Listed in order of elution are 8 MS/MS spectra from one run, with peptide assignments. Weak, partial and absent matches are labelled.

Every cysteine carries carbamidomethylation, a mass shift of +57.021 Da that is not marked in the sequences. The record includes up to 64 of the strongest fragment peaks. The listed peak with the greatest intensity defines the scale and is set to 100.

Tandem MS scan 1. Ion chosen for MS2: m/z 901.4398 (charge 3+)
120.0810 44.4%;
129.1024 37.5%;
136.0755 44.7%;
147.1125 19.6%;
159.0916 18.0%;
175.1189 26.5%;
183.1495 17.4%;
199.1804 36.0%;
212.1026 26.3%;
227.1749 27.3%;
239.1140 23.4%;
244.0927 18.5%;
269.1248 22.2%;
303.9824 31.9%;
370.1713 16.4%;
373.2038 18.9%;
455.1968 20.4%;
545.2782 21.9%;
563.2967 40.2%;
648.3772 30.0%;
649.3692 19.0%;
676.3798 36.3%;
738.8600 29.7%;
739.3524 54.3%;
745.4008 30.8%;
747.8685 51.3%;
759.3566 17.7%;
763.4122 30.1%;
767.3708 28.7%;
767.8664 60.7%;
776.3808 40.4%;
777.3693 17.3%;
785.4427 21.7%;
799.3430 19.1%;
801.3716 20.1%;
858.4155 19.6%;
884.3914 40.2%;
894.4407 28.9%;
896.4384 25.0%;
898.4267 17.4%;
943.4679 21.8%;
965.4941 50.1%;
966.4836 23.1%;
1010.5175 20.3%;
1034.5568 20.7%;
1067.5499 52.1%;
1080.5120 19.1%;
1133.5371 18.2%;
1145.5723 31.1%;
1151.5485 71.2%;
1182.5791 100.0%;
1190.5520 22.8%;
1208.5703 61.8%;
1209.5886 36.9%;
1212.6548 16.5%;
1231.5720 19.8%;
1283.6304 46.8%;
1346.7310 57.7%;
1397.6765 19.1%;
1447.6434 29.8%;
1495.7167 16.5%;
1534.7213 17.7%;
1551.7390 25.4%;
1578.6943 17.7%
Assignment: no peptide assigned

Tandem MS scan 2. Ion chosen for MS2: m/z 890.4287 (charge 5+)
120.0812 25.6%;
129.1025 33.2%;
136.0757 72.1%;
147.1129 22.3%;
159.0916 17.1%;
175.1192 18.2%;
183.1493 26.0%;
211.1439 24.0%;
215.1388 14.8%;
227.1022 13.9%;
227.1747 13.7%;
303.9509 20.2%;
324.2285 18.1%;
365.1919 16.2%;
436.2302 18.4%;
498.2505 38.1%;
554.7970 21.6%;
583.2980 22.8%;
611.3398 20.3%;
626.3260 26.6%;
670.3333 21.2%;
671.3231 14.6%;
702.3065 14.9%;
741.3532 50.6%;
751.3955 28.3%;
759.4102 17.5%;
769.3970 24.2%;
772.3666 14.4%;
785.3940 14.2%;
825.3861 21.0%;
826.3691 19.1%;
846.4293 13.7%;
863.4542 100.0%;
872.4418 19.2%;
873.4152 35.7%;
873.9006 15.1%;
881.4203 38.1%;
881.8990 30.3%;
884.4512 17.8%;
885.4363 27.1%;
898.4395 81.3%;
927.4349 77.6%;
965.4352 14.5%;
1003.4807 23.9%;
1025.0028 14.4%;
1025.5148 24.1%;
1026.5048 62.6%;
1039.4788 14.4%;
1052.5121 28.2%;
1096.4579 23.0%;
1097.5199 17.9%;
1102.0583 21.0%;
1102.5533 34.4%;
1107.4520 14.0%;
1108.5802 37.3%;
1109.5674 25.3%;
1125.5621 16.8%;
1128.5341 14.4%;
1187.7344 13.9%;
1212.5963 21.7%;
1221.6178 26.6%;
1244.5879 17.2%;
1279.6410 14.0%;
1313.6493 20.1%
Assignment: NLHAFSVEPLLIYPTHYTGDDGYVSDTETSVVWN[Deamidated]NEHVK
Posterior probability: 90%
Runners-up: NLHAFSVEPLLIYPTHYTGDDGYVSDTETSVVWNN[Deamidated]EHVK [5%]
Positional isomers that this scan does not fully resolve.
Labelled peaks for the first candidate: y_1 (147.1129), y_5 (626.3260), y_6 (741.3532), y_7 (927.4349), y_8 (1026.5048), y_9 (1125.5621), y_10 (1212.5963), y_11 (1313.6493), y_13 2+ (772.3666), y_15 2+ (873.4152), b_3 (365.1919), b_4 (436.2302), b_5 (583.2980), b_6 (670.3333), b_7 (769.3970), b_8 (898.4395), b_9 2+ (498.2505), b_10 (1108.5802), b_10 2+ (554.7970), b_11 2+ (611.3398), y_1-H2O (129.1025), b_7-H2O (751.3955), b_8-NH3 (881.4203), internal PL-CO (183.1493), internal PL (211.1439), internal EP (227.1022), internal LL (227.1747), internal PLL (324.2285), immonium F (120.0812), immonium Y (136.0757), immonium W (159.0916)

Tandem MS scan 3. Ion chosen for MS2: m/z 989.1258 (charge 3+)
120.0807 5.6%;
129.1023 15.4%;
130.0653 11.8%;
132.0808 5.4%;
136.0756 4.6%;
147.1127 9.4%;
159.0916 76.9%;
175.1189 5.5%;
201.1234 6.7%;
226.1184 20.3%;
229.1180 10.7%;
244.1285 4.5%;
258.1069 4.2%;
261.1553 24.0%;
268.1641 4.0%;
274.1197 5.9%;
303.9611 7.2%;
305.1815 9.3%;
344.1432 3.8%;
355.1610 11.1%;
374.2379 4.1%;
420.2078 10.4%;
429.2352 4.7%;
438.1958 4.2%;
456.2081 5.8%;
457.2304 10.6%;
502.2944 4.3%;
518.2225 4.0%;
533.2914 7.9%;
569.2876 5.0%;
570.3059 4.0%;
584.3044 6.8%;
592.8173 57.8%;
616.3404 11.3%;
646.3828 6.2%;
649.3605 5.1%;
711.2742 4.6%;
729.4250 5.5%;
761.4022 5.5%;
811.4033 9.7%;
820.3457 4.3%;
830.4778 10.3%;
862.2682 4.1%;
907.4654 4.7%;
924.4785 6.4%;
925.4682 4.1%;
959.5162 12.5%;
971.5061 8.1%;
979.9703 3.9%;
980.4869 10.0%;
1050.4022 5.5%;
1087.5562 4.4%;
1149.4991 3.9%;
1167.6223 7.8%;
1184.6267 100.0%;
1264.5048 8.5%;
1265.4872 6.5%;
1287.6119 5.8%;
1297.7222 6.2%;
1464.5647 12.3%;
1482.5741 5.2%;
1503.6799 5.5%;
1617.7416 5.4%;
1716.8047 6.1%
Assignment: VEMGTSSQN[Deamidated]DVDMSWIPQETLNQINK
Posterior probability: 95%
Labelled peaks: y_1 (147.1127), y_2 (261.1553), y_3 (374.2379), y_4 (502.2944), y_5 (616.3404), y_6 (729.4250), y_7 (830.4778), y_8 (959.5162), y_10 (1184.6267), y_10 2+ (592.8173), y_11 (1297.7222), y_11 2+ (649.3605), b_2 (229.1180), b_5 (518.2225), b_8 (820.3457), b_10 (1050.4022), b_12 (1264.5048), b_14 (1482.5741), y_1-H2O (129.1023), y_2-NH3 (244.1285), y_10-NH3 2+ (584.3044), b_14-H2O (1464.5647), a_2 (201.1234), internal PQ (226.1184), internal QE (258.1069), internal SW (274.1197), internal PQE (355.1610), internal PQET (456.2081), immonium W (159.0916)

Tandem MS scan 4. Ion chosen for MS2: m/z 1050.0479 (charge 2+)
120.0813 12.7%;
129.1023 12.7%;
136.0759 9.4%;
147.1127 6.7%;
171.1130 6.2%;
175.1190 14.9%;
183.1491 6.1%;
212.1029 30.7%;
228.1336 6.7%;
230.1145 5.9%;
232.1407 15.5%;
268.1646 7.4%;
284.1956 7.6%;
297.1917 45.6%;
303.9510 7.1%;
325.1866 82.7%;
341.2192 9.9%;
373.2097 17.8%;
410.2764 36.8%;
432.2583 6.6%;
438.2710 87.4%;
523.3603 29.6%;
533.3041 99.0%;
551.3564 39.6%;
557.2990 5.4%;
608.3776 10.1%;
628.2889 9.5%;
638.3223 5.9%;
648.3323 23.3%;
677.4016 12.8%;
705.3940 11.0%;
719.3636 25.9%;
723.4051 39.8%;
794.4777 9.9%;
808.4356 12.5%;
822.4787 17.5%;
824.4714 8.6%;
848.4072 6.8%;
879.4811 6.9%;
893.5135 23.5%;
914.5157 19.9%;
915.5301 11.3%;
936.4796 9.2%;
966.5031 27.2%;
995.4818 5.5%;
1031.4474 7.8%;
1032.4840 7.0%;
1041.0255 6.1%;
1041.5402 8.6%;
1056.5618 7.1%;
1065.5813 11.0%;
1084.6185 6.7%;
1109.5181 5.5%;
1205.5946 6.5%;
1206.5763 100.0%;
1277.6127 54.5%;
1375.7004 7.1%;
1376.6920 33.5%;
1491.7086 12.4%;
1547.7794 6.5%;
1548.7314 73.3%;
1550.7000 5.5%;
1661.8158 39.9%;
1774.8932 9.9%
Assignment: PGGLLLGDVAPNFEAN[Deamidated]TTVGR
Posterior probability: 99%
Labelled peaks: y_1 (175.1190), y_2 (232.1407), y_4 (432.2583), y_5 (533.3041), y_6 (648.3323), y_7 (719.3636), y_8 (848.4072), y_9 (995.4818), y_10 (1109.5181), y_11 (1206.5763), y_12 (1277.6127), y_13 (1376.6920), y_14 (1491.7086), y_15 (1548.7314), y_16 (1661.8158), y_17 (1774.8932), b_3 (212.1029), b_4 (325.1866), b_5 (438.2710), b_6 (551.3564), b_7 (608.3776), b_8 (723.4051), b_9 (822.4787), b_10 (893.5135), b_8-H2O (705.3940), a_4 (297.1917), a_5 (410.2764), a_6 (523.3603), a_9 (794.4777), internal GL (171.1130), internal GGL (228.1336), internal VAP (268.1646), internal GLL (284.1956), internal GGLL (341.2192), immonium F (120.0813)

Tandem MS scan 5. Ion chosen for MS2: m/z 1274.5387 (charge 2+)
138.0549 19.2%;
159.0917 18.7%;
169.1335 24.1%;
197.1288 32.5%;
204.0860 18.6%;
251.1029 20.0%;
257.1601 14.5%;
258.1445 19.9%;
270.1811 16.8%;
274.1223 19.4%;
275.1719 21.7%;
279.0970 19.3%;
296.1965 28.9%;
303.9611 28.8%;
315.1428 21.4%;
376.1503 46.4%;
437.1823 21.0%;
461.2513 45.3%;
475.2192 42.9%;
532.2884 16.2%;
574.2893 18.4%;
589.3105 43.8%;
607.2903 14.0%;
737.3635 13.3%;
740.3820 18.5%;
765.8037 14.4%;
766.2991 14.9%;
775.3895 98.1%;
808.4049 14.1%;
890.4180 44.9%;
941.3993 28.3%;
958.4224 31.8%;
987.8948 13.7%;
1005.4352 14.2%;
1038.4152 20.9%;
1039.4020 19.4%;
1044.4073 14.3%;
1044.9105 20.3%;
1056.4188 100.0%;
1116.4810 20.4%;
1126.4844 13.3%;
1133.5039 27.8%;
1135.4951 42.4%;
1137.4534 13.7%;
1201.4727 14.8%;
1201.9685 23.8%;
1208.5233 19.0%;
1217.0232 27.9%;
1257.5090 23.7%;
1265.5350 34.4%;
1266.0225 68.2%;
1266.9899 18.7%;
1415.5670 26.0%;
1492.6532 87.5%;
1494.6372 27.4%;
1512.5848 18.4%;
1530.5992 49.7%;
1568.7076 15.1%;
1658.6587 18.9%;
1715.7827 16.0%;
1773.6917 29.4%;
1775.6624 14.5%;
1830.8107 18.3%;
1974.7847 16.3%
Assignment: DYPVVSIEDPFDQDDWGAWQK with a calcium ion in place of two protons (+37.947 Da) (unlocalised)
Posterior probability: 90%
Labelled peaks: y_2 (275.1719), y_3 (461.2513), y_4 (532.2884), y_5 (589.3105), y_6 (775.3895), y_7 (890.4180), y_8 (1005.4352), y_9 (1133.5039), y_12 (1492.6532), y_16 (1974.7847), y_16 2+ (987.8948), y_19 2+ (1135.4951), y_20 2+ (1217.0232), b_2 (279.0970), b_3 (376.1503), b_4 (475.2192), b_5 (574.2893), b_8 (941.3993), b_9 (1056.4188), b_12 (1415.5670), b_14 (1658.6587), b_15 (1773.6917), y_2-H2O (257.1601), y_2-NH3 (258.1445), y_9-NH3 (1116.4810), y_19-H2O 2+ (1126.4844), b_9-H2O (1038.4152), a_2 (251.1029), prec-H2O 2+ (1265.5350), prec-NH3 2+ (1266.0225), internal PV-CO (169.1335), internal PV (197.1288), internal PVV (296.1965), immonium W (159.0917)

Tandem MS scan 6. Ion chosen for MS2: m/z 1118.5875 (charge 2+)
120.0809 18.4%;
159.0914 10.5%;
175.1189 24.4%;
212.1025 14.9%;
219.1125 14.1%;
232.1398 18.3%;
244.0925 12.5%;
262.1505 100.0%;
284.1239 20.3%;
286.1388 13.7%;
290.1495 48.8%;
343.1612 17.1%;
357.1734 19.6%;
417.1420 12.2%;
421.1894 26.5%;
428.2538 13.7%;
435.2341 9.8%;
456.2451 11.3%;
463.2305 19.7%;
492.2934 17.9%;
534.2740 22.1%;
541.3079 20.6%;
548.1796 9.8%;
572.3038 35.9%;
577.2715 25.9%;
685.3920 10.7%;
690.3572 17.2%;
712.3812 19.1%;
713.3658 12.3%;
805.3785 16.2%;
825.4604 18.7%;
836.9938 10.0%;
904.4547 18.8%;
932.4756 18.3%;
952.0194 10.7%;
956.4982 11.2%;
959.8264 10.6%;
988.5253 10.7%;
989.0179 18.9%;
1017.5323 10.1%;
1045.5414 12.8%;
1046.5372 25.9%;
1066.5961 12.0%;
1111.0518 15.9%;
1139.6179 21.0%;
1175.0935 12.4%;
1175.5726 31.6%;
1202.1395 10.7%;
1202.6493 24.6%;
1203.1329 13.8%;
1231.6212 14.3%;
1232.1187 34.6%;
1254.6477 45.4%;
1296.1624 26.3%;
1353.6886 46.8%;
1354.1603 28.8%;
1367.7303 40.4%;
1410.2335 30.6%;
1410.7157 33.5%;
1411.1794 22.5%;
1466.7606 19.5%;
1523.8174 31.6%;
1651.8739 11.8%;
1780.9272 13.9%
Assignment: LGDAVEQGVIN[Deamidated]NTVLGYFIGR
Posterior probability: 98%
Labelled peaks: y_1 (175.1189), y_2 (232.1398), y_4 (492.2934), y_6 (712.3812), y_7 (825.4604), y_10 (1139.6179), y_11 (1254.6477), y_12 (1367.7303), y_14 (1523.8174), y_15 (1651.8739), y_16 (1780.9272), b_3 (286.1388), b_4 (357.1734), b_5 (456.2451), internal GDA (244.0925), internal IN[Deamidated]N (343.1612), immonium F (120.0809)

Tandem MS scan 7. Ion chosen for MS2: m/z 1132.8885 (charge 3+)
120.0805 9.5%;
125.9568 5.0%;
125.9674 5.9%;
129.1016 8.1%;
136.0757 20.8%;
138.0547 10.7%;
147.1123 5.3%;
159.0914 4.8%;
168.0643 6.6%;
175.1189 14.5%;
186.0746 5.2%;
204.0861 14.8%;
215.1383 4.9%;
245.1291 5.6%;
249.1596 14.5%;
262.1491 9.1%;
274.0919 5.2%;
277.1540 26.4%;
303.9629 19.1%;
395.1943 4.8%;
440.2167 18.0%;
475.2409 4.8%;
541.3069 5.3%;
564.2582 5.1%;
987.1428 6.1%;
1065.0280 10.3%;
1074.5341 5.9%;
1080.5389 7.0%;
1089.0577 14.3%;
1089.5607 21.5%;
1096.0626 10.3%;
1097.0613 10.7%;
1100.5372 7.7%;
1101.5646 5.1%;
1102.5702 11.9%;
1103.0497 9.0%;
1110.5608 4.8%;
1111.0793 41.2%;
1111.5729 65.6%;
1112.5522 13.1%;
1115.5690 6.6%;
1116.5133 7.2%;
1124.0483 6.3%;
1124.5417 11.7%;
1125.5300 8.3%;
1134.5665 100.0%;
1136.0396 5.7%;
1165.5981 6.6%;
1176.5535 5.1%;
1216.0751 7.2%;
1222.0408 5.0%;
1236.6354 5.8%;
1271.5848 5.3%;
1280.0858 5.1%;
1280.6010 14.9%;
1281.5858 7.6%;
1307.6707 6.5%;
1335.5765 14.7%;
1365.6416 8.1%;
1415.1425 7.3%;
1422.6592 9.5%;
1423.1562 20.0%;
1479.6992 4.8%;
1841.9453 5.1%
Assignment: LYYLNGIECAASAMEMSAIAAHN[Deamidated]AALLAYHR
Posterior probability: 65%
Labelled peaks: y_1 (175.1189), y_3 (475.2409), y_20 2+ (1065.0280), y_21 2+ (1100.5372), y_22 2+ (1136.0396), y_23 2+ (1216.0751), y_24 2+ (1280.6010), y_26 2+ (1365.6416), y_27 2+ (1422.6592), b_2 (277.1540), b_3 (440.2167), y_24-H2O 2+ (1271.5848), a_2 (249.1596), immonium Y (136.0757), y_27 2+ iso1 (1423.1562)

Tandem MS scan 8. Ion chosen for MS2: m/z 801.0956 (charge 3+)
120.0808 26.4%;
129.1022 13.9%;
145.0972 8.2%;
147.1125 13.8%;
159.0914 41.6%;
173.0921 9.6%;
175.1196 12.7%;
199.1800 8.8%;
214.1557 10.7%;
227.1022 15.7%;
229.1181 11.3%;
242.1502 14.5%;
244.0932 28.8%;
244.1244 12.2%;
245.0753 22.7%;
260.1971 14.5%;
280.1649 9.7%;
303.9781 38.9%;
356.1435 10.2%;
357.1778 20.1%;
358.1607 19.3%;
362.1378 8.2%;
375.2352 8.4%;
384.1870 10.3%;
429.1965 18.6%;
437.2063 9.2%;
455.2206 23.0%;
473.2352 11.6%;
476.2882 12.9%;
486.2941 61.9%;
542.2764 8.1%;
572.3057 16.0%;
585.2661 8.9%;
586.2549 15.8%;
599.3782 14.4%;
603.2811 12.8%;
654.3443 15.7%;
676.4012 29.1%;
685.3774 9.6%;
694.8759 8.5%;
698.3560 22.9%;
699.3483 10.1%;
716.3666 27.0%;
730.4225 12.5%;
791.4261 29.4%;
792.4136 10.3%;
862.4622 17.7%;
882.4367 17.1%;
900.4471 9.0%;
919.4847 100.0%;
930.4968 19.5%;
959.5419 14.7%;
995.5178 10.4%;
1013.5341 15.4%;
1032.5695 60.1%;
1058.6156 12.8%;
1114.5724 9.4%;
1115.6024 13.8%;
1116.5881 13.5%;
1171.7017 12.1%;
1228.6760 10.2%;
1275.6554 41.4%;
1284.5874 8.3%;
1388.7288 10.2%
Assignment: QLTEMLPSILN[Deamidated]QLGADSLTSLR
Posterior probability: 95%
Labelled peaks: y_1 (175.1196), y_3 (375.2352), y_4 (476.2882), y_6 (676.4012), y_7 (791.4261), y_8 (862.4622), y_9 (919.4847), y_10 (1032.5695), y_12 (1275.6554), y_13 (1388.7288), y_13 2+ (694.8759), b_2 (242.1502), b_5 (603.2811), b_6 (716.3666), b_8 (900.4471), b_9 (1013.5341), y_11-NH3 2+ (572.3057), b_5-H2O (585.2661), b_5-NH3 (586.2549), b_6-H2O (698.3560), b_8-H2O (882.4367), b_9-H2O (995.5178), a_2 (214.1557), internal LN[Deamidated] (229.1181), internal N[Deamidated]Q (244.0932), internal LN[Deamidated]Q (357.1778), internal TEM (362.1378), internal PSILN[Deamidated]Q (654.3443)

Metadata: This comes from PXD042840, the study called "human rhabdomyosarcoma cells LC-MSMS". The sample under study is from Homo sapiens. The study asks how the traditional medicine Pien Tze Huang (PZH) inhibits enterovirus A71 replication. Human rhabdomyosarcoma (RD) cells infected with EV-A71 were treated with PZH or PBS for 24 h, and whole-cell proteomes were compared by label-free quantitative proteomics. Peptides were generated by digestion with trypsin. Instrument: Q Exactive HF (fragmentation by HCD).